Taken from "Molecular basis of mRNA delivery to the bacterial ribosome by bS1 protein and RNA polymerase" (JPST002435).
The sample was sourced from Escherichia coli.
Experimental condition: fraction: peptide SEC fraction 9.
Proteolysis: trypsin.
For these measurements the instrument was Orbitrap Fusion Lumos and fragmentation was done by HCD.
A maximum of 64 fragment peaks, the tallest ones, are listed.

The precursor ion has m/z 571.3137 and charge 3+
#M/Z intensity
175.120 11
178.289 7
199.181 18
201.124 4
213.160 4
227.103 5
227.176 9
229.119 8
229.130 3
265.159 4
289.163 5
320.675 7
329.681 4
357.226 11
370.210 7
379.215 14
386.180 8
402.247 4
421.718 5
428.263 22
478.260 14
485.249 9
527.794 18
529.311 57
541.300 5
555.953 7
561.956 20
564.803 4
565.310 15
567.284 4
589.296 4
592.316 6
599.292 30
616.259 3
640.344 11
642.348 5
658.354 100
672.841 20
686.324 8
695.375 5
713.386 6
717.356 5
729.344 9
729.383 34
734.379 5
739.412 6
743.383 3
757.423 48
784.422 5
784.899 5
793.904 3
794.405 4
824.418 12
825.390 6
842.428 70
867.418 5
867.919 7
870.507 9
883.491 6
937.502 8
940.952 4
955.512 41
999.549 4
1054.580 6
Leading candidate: ELTPAAVTGTLT(fo)TPVGR (prob. 0.40); something else (prob. 0.60)
Precursor neutral mass: 1710.919 Da
Peaks accounted for: 658.354 [y6]; 529.311 [y5]; 428.263 [y4]; 565.310 [y11++]; 640.344 [y6-H2O]; 175.120 [y1]; 320.675 [y6-H2O++]; 1054.580 [b11]; 592.316 [y12-NH3++]; 329.681 [y6++]; 265.159 [y5++]